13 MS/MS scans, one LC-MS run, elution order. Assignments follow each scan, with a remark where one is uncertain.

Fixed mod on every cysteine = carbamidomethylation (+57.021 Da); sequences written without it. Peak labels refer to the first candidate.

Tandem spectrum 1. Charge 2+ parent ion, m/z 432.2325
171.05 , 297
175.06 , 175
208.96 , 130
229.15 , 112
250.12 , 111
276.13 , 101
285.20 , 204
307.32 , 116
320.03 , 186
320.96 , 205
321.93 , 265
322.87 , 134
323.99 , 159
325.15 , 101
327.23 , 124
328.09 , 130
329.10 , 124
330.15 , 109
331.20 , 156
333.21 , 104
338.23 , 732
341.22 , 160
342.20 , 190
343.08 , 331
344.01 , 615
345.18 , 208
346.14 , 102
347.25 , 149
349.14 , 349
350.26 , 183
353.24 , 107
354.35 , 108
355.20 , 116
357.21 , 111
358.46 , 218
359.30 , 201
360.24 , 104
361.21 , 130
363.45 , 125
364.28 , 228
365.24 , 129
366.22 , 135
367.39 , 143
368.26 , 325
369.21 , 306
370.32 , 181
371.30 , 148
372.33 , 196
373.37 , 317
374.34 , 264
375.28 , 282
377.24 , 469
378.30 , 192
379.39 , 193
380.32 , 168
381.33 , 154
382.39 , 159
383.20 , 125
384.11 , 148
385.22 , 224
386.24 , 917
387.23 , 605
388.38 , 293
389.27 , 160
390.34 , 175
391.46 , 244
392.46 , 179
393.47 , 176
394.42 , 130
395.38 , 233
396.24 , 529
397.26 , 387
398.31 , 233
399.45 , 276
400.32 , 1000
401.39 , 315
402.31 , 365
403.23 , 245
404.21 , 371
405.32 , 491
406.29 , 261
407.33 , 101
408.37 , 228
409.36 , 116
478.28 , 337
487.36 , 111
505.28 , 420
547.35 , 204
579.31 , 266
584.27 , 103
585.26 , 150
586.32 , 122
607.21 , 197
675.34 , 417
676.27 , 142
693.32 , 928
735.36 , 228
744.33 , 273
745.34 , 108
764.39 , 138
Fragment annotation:
b2 171.05
y1 175.06
y2 276.13
b3 285.20
y3 377.24
b4 386.24
y4 478.28
b5 487.36
y5 579.31
y6 693.32
y7 764.39
First choice: VANTTTTR (confidence 0.99)
Elemental formula: C34H62N12O14
Explained intensity: 16%
Cleavages seen: 7 of 7

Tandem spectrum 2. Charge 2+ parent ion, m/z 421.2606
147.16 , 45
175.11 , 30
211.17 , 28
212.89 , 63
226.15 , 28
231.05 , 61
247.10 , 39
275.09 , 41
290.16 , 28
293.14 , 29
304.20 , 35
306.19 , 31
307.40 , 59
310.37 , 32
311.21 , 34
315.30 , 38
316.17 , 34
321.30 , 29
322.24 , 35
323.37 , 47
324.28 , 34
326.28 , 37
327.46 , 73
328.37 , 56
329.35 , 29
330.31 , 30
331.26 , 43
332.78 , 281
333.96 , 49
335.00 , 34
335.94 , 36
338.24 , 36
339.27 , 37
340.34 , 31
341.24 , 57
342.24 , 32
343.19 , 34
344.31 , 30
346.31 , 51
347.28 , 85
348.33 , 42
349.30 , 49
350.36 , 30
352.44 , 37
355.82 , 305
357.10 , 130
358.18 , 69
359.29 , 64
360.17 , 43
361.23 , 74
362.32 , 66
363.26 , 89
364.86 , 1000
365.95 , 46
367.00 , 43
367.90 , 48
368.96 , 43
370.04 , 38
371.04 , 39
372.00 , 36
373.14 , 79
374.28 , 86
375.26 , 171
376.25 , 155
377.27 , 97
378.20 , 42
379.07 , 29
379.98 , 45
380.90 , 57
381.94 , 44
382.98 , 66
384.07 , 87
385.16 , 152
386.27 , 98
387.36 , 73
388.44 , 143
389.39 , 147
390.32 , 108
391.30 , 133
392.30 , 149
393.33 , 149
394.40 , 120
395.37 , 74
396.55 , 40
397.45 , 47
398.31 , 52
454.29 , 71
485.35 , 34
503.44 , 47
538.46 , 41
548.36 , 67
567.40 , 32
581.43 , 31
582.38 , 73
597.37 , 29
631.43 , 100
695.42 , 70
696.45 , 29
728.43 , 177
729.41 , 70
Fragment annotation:
y1 147.16
b2 211.17
a3 311.21
b3-H2O 321.30
b3-NH3 322.24
b3 339.27
y6-H2O^2+ 355.82
y6^2+ 364.86
y3 388.44
b4 454.29
y4 503.44
b5 567.40
y5 631.43
b6 695.42
b6 isotope 696.45
y6 728.43
y6 isotope 729.41
First choice: IPQDLKK (confidence 0.98)
Elemental formula: C38H68N10O11
Explained intensity: 30%
Cleavages seen: 6 of 6

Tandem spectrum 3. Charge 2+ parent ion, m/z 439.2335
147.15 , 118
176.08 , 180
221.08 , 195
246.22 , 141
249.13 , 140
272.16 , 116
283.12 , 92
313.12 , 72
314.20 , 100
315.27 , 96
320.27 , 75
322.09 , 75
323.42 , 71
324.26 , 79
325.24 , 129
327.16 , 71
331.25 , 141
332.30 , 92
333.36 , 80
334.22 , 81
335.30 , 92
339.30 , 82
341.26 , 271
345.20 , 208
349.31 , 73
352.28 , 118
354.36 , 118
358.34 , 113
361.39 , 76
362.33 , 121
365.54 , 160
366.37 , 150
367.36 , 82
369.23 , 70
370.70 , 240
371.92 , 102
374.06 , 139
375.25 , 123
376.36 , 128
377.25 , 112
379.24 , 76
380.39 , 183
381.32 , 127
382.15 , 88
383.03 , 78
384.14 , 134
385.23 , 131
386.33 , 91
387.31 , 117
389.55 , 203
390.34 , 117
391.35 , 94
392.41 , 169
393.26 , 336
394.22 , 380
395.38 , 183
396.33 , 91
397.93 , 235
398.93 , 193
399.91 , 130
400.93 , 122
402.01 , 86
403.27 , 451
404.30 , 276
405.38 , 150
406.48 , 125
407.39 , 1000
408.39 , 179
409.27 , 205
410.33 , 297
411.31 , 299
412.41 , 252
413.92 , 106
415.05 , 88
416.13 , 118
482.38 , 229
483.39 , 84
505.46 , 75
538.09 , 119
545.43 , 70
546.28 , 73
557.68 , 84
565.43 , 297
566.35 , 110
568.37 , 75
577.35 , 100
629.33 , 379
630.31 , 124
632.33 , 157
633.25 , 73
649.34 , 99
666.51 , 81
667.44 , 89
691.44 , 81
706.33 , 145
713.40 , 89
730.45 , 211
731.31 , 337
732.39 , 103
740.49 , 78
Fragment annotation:
y1 147.15
a2 221.08
y2 246.22
b2 249.13
y3-H2O 327.16
y3 345.20
y4 482.38
y4 isotope 483.39
y5 629.33
y5 isotope 630.31
b5 632.33
b5 isotope 633.25
y6-NH3 or b6-H2O 713.40
y6 730.45
b6 731.31
b6 isotope 732.39
First choice: FTM[Oxidation]HVVK (confidence 0.90)
Elemental formula: C40H64N10O10S
Explained intensity: 18%
Cleavages seen: 6 of 6

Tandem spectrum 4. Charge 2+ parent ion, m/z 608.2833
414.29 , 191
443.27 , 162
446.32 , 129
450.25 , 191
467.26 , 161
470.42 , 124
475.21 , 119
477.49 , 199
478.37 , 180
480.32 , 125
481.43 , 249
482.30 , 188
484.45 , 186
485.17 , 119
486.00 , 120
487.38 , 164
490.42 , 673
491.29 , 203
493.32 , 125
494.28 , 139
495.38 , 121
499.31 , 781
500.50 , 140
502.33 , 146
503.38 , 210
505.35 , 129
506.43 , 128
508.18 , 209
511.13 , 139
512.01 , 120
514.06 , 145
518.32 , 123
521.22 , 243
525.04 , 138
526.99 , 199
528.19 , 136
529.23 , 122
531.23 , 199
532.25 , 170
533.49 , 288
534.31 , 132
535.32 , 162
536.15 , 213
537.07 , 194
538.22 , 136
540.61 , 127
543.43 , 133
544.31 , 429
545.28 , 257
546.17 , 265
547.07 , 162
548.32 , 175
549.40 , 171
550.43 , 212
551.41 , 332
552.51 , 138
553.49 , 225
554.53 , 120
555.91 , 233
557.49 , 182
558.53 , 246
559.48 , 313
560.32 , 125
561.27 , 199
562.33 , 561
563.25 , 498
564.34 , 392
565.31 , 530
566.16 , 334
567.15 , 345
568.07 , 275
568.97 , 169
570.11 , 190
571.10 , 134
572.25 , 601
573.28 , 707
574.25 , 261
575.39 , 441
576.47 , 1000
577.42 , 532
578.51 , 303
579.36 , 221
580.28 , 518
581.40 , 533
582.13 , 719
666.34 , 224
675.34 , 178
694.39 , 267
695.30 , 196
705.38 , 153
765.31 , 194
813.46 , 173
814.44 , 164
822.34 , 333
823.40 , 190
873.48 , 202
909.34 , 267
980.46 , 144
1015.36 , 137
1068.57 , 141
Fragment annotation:
y5 565.31
y6 666.34
y7 813.46
y9 1015.36
First choice: LSTTM[Oxidation]TSMAEK (confidence 0.75) / LSTTMTSM[Oxidation]AEK (confidence 0.15)
The fragments leave the site open.

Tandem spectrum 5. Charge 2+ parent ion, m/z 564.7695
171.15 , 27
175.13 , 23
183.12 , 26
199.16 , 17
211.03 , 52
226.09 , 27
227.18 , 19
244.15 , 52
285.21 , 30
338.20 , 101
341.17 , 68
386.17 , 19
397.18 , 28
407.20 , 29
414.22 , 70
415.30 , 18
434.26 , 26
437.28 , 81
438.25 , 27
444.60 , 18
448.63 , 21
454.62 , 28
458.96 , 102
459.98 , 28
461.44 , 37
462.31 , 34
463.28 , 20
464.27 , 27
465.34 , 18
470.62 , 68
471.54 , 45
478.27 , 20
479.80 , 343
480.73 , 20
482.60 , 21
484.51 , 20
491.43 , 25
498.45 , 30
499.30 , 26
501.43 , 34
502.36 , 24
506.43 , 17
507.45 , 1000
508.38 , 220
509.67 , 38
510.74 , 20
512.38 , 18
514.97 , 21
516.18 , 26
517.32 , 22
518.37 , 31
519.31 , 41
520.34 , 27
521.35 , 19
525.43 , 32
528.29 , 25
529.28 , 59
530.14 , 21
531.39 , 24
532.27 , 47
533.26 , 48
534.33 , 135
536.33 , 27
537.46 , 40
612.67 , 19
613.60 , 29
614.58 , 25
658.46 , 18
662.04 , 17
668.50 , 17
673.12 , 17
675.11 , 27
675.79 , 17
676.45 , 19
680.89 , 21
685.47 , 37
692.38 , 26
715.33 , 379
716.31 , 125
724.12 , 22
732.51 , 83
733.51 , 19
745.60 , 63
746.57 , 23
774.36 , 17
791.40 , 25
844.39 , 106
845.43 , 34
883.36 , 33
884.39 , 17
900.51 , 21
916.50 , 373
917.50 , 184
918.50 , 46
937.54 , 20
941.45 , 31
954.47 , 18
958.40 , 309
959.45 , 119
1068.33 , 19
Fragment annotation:
b2 171.15
y1 175.13
b3 285.21
y2 338.20
b4-NH3 397.18
b4 414.22
b4 isotope 415.30
y3 437.28
y3 isotope 438.25
y7^2+ 479.80
y4-H2O 534.33
b6 692.38
y5 715.33
y5 isotope 716.31
b7 791.40
y6 844.39
y6 isotope 845.43
y7-NH3 941.45
b8 954.47
y7 958.40
y7 isotope 959.45
First choice: AVNEYDVYR (confidence 0.99)
Elemental formula: C50H73N13O17
Explained intensity: 34%
Cleavages seen: 6 of 8

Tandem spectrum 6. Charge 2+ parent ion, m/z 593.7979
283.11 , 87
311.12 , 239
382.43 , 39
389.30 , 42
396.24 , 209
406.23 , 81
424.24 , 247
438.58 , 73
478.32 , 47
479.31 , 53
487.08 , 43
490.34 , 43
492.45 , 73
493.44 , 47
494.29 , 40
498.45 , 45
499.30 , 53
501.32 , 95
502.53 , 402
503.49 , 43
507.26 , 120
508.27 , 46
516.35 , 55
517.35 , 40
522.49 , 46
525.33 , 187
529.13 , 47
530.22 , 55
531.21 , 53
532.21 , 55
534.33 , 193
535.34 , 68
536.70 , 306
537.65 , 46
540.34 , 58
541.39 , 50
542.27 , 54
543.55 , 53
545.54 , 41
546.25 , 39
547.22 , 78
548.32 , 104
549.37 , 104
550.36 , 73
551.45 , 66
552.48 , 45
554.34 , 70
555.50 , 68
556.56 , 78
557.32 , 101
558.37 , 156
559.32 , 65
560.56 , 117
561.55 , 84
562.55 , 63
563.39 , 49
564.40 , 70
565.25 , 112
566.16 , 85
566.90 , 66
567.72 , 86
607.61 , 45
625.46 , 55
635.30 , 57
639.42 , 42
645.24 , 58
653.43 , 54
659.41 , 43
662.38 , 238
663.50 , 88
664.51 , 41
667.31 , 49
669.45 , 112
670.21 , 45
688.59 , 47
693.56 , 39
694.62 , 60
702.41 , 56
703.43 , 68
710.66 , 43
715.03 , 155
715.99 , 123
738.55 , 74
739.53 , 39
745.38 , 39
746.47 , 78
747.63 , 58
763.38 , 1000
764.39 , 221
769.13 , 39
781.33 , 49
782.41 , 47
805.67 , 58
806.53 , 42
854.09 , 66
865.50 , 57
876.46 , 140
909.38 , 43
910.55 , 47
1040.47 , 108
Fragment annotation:
a4 283.11
b4 311.12
a5 396.24
y3 406.23
b5 424.24
y9^2+ 502.53
b6-H2O 507.26
b6 525.33
y4 534.33
y4 isotope 535.34
b7-H2O 635.30
b7 653.43
y5 662.38
y5 isotope 663.50
y6-H2O 745.38
y6 763.38
b8 781.33
y7 876.46
b9 909.38
b10 1040.47
First choice: [Gln->pyro-Glu]-QAGAITQQQMK (confidence 0.99)
Elemental formula: C49H83N15O17S
Explained intensity: 40%
Cleavages seen: 8 of 10

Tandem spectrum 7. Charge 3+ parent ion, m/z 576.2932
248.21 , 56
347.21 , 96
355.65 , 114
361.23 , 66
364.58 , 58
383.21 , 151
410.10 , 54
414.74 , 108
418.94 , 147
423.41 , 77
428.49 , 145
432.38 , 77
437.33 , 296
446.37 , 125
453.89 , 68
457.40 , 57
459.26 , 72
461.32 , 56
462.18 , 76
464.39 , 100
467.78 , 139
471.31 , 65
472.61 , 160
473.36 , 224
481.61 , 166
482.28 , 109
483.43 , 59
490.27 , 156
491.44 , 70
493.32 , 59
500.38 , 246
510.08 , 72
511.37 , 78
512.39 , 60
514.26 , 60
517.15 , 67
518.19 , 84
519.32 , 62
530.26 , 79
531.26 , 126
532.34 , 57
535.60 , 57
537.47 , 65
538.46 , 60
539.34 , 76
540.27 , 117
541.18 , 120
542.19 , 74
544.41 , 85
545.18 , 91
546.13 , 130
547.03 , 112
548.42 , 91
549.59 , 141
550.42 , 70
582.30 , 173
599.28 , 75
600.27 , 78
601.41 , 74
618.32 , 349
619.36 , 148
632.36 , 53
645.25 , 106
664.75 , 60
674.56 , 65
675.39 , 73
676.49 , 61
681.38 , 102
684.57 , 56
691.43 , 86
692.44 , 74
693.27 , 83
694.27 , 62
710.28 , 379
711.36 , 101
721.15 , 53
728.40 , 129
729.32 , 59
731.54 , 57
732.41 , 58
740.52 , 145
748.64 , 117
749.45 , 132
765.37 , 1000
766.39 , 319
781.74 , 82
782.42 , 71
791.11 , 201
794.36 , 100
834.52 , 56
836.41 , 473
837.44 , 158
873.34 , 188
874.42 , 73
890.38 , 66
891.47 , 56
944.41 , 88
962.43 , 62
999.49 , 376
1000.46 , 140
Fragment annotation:
y2 248.21
y3 361.23
y6^2+ 383.21
y7^2+ 418.94
b7-H2O^2+ 437.33
b7^2+ 446.37
y4 490.27
y4 isotope 491.44
y8^2+ 500.38
b5-H2O 582.30
y5 618.32
b6-H2O 710.28
b6 728.40
b6 isotope 729.32
b12^2+ 740.52
y6 765.37
y6 isotope 766.39
b13^2+ 791.11
y7 836.41
y7 isotope 837.44
b8-H2O 944.41
b8 962.43
y8 999.49
y8 isotope 1000.46
First choice: EKENVQYAFQEITK (confidence 0.99)
Elemental formula: C77H119N19O26
Explained intensity: 45%
Cleavages seen: 8 of 13

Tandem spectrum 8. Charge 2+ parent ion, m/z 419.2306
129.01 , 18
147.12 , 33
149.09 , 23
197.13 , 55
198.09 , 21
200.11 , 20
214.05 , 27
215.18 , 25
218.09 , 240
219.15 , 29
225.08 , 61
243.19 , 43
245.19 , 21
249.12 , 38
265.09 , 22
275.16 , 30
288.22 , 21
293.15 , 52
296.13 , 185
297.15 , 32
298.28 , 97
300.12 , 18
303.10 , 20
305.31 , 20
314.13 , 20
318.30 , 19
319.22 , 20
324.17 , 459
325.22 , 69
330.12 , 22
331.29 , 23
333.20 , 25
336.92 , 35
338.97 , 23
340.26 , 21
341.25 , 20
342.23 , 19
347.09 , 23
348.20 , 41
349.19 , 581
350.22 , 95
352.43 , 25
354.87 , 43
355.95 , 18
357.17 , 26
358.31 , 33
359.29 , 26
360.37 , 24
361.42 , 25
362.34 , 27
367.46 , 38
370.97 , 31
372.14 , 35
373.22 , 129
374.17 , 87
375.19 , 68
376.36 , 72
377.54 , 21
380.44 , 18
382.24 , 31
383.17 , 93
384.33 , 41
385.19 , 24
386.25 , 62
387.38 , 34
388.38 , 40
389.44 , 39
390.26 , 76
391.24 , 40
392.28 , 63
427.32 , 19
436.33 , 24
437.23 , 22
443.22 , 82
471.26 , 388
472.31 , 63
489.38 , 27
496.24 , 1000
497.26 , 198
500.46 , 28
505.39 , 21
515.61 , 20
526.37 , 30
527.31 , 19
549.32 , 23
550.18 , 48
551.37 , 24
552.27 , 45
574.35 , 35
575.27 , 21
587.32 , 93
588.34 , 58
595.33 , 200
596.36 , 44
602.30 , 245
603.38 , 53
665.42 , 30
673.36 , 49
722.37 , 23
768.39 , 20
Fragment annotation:
y1 147.12
y2 218.09
b2-H2O 225.08
b2 243.19
y5^2+ 298.28
b3-H2O 324.17
y3 349.19
y3 isotope 350.22
b4-H2O 471.26
b4-H2O isotope 472.31
b4 489.38
y4 496.24
y4 isotope 497.26
y5 595.33
y5 isotope 596.36
b5-H2O 602.30
b5-H2O isotope 603.38
b6-H2O 673.36
First choice: ELVFMAK (confidence 0.99)
Elemental formula: C39H64N8O10S
Explained intensity: 56%
Cleavages seen: 5 of 6

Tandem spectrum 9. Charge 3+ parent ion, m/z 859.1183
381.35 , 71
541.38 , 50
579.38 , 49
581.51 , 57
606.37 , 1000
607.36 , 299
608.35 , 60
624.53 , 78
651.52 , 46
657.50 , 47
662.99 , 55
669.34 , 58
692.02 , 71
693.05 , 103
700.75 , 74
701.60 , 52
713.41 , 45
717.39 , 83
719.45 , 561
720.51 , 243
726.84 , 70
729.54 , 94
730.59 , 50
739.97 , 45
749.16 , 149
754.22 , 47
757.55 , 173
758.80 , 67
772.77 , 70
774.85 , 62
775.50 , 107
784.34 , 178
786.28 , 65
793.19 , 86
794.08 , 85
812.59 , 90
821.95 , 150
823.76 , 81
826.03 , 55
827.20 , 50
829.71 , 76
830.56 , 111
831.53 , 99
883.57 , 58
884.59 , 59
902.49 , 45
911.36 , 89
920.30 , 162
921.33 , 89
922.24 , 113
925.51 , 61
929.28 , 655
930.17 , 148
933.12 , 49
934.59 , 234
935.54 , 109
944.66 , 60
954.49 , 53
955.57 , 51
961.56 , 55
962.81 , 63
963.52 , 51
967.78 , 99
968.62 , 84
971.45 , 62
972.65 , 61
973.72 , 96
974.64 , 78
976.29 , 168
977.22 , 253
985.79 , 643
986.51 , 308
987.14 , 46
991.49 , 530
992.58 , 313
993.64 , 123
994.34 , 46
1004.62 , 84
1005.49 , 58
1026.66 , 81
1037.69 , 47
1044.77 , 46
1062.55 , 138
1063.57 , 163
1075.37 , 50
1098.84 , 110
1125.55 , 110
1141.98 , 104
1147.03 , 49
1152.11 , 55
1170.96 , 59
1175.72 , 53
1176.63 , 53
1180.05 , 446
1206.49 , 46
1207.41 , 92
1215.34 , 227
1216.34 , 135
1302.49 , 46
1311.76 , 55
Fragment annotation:
y3 381.35
y5 606.37
y5 isotope 607.36
b12^2+ 651.52
y6 719.45
y6 isotope 720.51
b14^2+ 757.55
b15^2+ 793.19
b16-H2O^2+ 812.59
b18^2+ 929.28
y8 934.59
y8 isotope 935.54
y18^2+ 944.66
b19^2+ 985.79
b9-H2O 986.51
y9 991.49
y9 isotope 992.58
b9 1004.62
b9 isotope 1005.49
y20^2+ 1037.69
y10 1062.55
y11 1175.72
b22^2+ 1180.05
b23^2+ 1215.34
First choice: FKPEDATTNPSLVLAGSQLPQYAK (confidence 0.99)
Elemental formula: C116H183N29O37
Explained intensity: 51%
Cleavages seen: 13 of 23

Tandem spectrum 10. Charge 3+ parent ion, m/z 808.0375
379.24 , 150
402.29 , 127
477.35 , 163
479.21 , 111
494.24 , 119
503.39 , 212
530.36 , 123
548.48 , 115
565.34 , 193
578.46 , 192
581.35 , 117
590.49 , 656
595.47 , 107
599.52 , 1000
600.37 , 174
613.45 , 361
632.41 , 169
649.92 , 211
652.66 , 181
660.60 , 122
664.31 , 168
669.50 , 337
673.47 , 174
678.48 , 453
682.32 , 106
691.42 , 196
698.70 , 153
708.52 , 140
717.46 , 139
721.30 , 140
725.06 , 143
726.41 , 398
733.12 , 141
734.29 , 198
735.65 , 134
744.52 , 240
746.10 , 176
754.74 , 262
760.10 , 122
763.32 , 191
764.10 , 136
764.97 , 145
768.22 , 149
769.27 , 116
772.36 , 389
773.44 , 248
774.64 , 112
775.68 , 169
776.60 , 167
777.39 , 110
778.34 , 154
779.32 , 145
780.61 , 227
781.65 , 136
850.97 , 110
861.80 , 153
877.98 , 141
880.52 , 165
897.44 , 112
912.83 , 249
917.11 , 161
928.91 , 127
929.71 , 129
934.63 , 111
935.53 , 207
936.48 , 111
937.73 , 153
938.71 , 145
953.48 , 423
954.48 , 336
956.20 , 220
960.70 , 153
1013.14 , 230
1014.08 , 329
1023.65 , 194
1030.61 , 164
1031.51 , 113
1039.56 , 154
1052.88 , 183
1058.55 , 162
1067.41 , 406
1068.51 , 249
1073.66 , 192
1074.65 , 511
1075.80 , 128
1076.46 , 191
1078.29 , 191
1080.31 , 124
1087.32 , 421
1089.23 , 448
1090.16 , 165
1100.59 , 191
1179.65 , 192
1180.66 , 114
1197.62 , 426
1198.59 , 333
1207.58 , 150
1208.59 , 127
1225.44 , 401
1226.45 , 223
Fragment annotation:
b3 379.24
y4 402.29
b4 494.24
y5 503.39
y11^2+ 599.52
b12^2+ 613.45
y6 632.41
y12^2+ 649.92
y13^2+ 678.48
b6 682.32
y15^2+ 763.32
b8 897.44
y9 953.48
b18^2+ 960.70
b20^2+ 1039.56
b10 1067.41
b10 isotope 1068.51
b21^2+ 1089.23
y10 1100.59
y11 1197.62
y11 isotope 1198.59
b12 1225.44
b12 isotope 1226.45
First choice: CAFDSTSQGLGTPFYGTETGVAR (confidence 0.99)
Elemental formula: C104H156N28O37S
Explained intensity: 32%
Cleavages seen: 14 of 22

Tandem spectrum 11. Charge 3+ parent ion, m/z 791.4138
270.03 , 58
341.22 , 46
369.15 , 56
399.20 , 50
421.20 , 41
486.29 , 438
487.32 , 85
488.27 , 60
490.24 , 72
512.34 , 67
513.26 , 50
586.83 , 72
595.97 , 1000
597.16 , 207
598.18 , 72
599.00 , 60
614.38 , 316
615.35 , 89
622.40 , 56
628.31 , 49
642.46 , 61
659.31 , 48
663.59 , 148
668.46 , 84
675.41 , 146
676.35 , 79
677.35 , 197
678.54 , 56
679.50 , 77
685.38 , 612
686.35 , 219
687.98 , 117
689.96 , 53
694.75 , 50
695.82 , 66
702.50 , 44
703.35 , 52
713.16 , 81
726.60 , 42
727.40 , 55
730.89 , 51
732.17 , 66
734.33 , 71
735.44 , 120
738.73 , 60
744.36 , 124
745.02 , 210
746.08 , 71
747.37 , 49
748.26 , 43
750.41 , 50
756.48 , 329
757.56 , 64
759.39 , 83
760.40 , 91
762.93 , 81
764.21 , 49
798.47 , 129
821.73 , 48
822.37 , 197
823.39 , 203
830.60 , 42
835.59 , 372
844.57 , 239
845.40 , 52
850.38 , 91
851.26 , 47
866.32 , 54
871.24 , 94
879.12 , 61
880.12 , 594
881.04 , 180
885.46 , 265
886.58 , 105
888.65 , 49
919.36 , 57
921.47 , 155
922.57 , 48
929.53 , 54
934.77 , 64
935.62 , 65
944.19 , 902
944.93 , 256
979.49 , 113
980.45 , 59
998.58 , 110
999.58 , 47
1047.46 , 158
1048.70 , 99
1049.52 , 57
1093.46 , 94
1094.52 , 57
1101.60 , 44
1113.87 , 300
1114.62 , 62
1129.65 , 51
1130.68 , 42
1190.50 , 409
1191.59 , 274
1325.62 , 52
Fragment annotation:
y4 486.29
y4 isotope 487.32
y5 614.38
y5 isotope 615.35
b11^2+ 622.40
y12^2+ 663.59
y6 685.38
y6 isotope 686.35
b12^2+ 687.98
y13^2+ 727.40
b13-H2O^2+ 735.44
b13^2+ 744.36
b7 756.48
b7 isotope 757.56
y7 798.47
b15-H2O^2+ 835.59
b15^2+ 844.57
b16^2+ 880.12
y8 885.46
y8 isotope 886.58
b8 919.36
b17^2+ 944.19
y9 998.58
y9 isotope 999.58
b9 1047.46
b20^2+ 1113.87
y10 1129.65
y10 isotope 1130.68
First choice: GRQDAVEYQPVMLSIAQPLEK (confidence 0.99)
Elemental formula: C104H170N28O33S
Explained intensity: 46%
Cleavages seen: 11 of 20

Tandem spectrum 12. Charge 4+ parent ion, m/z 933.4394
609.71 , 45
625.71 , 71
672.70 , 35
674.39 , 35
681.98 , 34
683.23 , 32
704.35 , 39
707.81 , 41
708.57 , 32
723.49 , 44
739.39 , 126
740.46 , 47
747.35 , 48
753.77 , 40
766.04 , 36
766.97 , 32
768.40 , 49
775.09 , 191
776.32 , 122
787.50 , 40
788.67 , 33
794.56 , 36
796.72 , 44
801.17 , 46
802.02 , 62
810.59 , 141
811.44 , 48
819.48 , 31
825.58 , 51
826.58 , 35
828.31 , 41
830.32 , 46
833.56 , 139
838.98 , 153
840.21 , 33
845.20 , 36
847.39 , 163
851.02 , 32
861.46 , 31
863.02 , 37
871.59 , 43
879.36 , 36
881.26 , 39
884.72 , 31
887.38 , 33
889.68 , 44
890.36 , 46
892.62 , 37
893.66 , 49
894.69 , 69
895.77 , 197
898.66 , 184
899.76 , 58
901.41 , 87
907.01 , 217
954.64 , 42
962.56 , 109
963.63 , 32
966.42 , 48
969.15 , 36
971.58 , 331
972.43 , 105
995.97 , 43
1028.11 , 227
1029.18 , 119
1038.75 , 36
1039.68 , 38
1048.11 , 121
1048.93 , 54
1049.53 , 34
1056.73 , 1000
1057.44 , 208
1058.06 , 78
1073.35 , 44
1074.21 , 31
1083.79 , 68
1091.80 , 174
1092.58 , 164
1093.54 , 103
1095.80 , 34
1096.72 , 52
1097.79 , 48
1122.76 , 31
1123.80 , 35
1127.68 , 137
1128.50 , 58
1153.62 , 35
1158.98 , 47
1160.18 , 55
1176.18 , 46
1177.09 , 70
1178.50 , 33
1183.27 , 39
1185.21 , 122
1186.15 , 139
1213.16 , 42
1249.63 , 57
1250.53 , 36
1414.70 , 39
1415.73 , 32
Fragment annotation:
b6 704.35
b13^2+ 739.39
b14^2+ 775.09
b15^2+ 810.59
y14^2+ or b7 833.56
b16^2+ 838.98
b17^2+ 895.77
y15^2+ 907.01
y16-H2O^2+ 962.56
y16^2+ 971.58
y17^2+ 1028.11
b9 1049.53
y18^2+ 1056.73
y20^2+ 1127.68
b10 1178.50
y21^2+ 1185.21
b11 1249.63
b11 isotope 1250.53
y12 1414.70
y12 isotope 1415.73
First choice: ALEDFKESEEALDAAGIEFNHPVDENNEEVLTR (confidence 0.99)
Elemental formula: C160H244N42O61
Explained intensity: 42%
Cleavages seen: 12 of 32

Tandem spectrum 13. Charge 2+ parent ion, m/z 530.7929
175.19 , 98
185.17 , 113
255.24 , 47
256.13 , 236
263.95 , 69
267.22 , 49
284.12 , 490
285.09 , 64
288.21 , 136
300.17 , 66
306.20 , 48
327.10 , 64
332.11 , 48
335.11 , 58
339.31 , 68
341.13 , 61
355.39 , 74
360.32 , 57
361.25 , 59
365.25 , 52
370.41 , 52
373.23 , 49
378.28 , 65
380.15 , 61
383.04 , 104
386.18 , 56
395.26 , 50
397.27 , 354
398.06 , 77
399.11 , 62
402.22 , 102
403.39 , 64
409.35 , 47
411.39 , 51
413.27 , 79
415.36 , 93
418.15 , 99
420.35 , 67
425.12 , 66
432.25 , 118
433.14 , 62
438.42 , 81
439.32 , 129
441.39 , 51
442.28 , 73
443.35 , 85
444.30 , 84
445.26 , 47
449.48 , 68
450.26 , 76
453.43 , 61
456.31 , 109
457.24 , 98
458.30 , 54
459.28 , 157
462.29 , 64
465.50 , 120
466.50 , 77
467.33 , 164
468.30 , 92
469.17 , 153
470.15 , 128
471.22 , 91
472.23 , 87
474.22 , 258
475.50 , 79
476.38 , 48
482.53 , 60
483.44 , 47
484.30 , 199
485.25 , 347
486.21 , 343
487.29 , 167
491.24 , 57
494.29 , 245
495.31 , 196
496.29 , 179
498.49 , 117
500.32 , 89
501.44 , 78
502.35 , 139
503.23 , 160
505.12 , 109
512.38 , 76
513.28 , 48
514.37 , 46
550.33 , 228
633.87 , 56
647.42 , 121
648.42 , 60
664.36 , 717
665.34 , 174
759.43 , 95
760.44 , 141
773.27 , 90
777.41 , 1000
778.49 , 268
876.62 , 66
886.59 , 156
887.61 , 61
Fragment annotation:
y1 175.19
b2 185.17
a3 256.13
b3 284.12
y2 288.21
b4 397.27
b5-NH3 494.29
y4 550.33
y5 664.36
y5 isotope 665.34
y6-H2O 759.43
y6-NH3 760.44
y6 777.41
y6 isotope 778.49
b8 886.59
b8 isotope 887.61
First choice: [Acetyl]-AAVINDFLR (confidence 0.99)
Elemental formula: C48H77N13O14
Explained intensity: 37%
Cleavages seen: 6 of 8

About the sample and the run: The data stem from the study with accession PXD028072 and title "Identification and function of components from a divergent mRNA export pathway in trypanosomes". The sample derives from Trypanosoma cruzi Dm28c. Experimental condition: strain: Dm28c; genotype: wild type. The protein sample was treated with trypsin for digestion. Measured on LTQ Orbitrap XL ETD. Fragment masses are of low resolution, good to about 0.5 m/z.